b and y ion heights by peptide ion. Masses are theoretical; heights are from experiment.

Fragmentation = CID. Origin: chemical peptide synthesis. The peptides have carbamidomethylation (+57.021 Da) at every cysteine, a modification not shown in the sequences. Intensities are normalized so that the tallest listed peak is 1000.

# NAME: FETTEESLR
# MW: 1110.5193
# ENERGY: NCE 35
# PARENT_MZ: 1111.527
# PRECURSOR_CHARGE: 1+
375.2350 → 110 (y3)
378.1660 → 10 (b3)
479.2137 → 10 (b4)
504.2776 → 250 (y4)
633.3203 → 40 (y5)
734.3679 → 40 (y6)
737.2988 → 20 (b6)
824.3309 → 30 (b7)
835.4156 → 1000 (y7)
937.4149 → 30 (b8)
964.4582 → 40 (y8)

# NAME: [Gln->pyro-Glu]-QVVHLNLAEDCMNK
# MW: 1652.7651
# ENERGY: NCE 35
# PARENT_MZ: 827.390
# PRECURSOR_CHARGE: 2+
261.1557 → 50 (y2)
392.1962 → 40 (y3)
429.7452 → 20 (b8++)
434.1704 → 20 (y7++)
447.2350 → 640 (b4)
490.7124 → 10 (y8++)
547.7339 → 10 (y9++)
552.2269 → 450 (y4)
560.3191 → 330 (b5)
604.2759 → 60 (y10++)
631.7953 → 30 (b11++)
667.2538 → 320 (y5)
672.8054 → 870 (y11++)
674.3621 → 440 (b6)
722.3396 → 260 (y12++)
754.3370 → 60 (b13++)
771.8738 → 40 (y13++)
787.4461 → 570 (b7)
796.2964 → 500 (y6)
858.4832 → 280 (b8)
867.3335 → 580 (y7)
980.4176 → 350 (y8)
987.5258 → 320 (b9)
1094.4604 → 1000 (y9)
1102.5527 → 490 (b10)
1207.5446 → 510 (y10)
1262.5834 → 110 (b11)
1344.6035 → 60 (y11)
1393.6239 → 120 (b12)
1507.6669 → 170 (b13)

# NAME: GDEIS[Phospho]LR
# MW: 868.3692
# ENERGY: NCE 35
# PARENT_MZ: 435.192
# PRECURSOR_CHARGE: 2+
173.0557 → 310 (b2)
175.1190 → 100 (y1)
288.2030 → 110 (y2)
302.0983 → 280 (b3)
349.1677 → 200 (y5++)
406.6811 → 380 (y6++)
415.1823 → 270 (b4)
455.2014 → 1000 (y3)
568.2855 → 480 (y4)
695.2648 → 20 (b6)
697.3280 → 170 (y5)

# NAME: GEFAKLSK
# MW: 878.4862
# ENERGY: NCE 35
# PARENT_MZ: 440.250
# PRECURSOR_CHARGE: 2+
147.1128 → 40 (y1)
187.0713 → 190 (b2)
234.1448 → 60 (y2)
334.1397 → 160 (b3)
347.2289 → 1000 (y3)
405.1768 → 70 (b4)
411.7396 → 60 (y7++)
475.3239 → 130 (y4)
533.2719 → 20 (b5)
546.3610 → 330 (y5)
646.3559 → 60 (b6)
693.4294 → 600 (y6)
733.3879 → 110 (b7)

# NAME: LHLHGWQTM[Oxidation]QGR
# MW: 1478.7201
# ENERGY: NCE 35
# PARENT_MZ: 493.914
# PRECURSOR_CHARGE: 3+
175.1190 → 156 (y1)
232.1404 → 94 (y2)
251.1503 → 500 (b2)
304.6447 → 156 (y5++)
360.1990 → 438 (y3)
364.2343 → 94 (b3)
368.6740 → 62 (y6++)
372.7007 → 375 (b6++)
436.7299 → 938 (b7++)
461.7136 → 156 (y7++)
487.2538 → 312 (b8++)
501.2932 → 125 (b4)
507.2344 → 250 (y4)
558.3147 → 125 (b5)
560.7715 → 125 (b9++)
608.2820 → 719 (y5)
615.2958 → 1000 (y10++)
624.8008 → 62 (b10++)
653.3115 → 250 (b11++)
683.8253 → 94 (y11++)
736.3406 → 250 (y6)
744.3940 → 188 (b6)
872.4526 → 62 (b7)
979.4414 → 62 (y8)

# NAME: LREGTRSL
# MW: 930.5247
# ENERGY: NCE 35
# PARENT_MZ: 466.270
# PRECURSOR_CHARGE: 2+
219.1339 → 20 (y2)
270.1924 → 30 (b2)
357.2063 → 90 (b6++)
399.2350 → 20 (b3)
400.7223 → 60 (b7++)
409.7276 → 1000 (y7++)
533.3042 → 60 (y5)
557.3042 → 10 (b5)
662.3468 → 130 (y6)

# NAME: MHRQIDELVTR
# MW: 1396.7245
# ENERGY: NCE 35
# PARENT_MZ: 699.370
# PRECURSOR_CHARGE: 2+
269.1067 → 50 (b2)
276.1666 → 10 (y2)
375.2350 → 10 (y3)
391.1923 → 20 (b6++)
425.2078 → 60 (b3)
455.7136 → 40 (b7++)
488.3191 → 170 (y4)
512.2557 → 90 (b8++)
553.2664 → 30 (b4)
561.7899 → 60 (b9++)
565.3198 → 90 (y9++)
612.3137 → 40 (b10++)
617.3617 → 940 (y5)
633.8493 → 60 (y10++)
666.3504 → 80 (b5)
732.3887 → 60 (y6)
781.3774 → 1000 (b6)
845.4727 → 50 (y7)
910.4200 → 160 (b7)
973.5313 → 150 (y8)
1023.5040 → 70 (b8)
1122.5724 → 70 (b9)
1223.6201 → 60 (b10)

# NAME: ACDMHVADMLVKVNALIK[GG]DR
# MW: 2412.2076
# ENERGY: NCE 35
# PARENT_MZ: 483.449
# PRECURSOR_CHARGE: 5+
175.1190 → 50 (y1)
232.0750 → 40 (b2)
266.6455 → 90 (y3++)
290.1459 → 220 (y2)
308.1043 → 30 (b5++)
323.1876 → 200 (y4++)
347.1020 → 90 (b3)
348.2050 → 20 (y8+++)
357.6385 → 30 (b6++)
379.7296 → 40 (y5++)
390.9033 → 10 (y9+++)
393.1571 → 20 (b7++)
415.2481 → 10 (y6++)
423.9261 → 10 (y10+++)
450.6706 → 60 (b8++)
457.8788 → 20 (b12+++)
461.6208 → 20 (y11+++)
472.2696 → 290 (y7++)
505.3009 → 30 (y12+++)
516.1908 → 60 (b9++)
528.9159 → 140 (b14+++)
532.2838 → 1000 (y3)
543.6432 → 100 (y13+++)
552.5949 → 640 (b15+++)
567.3223 → 60 (y14+++)
572.7328 → 220 (b10++)
585.8513 → 10 (y9++)
590.2896 → 70 (b16+++)
600.3451 → 50 (y15+++)
615.2014 → 20 (b5)
622.2670 → 160 (b11++)
627.9843 → 20 (b17+++)
635.3855 → 50 (y10++)
645.3679 → 600 (y4)
646.0314 → 210 (y16+++)
686.3145 → 20 (b12++)
691.9276 → 20 (y11++)
714.2698 → 10 (b6)
735.8488 → 10 (b13++)
757.4478 → 10 (y12++)
758.4519 → 10 (y5)
785.3069 → 10 (b7)
792.8702 → 160 (b14++)
814.9612 → 20 (y13++)
828.3887 → 690 (b15++)
829.4890 → 290 (y6)
884.9308 → 140 (b16++)
900.3339 → 20 (b8)
1031.3744 → 30 (b9)
1144.4584 → 20 (b10)
1243.5269 → 30 (b11)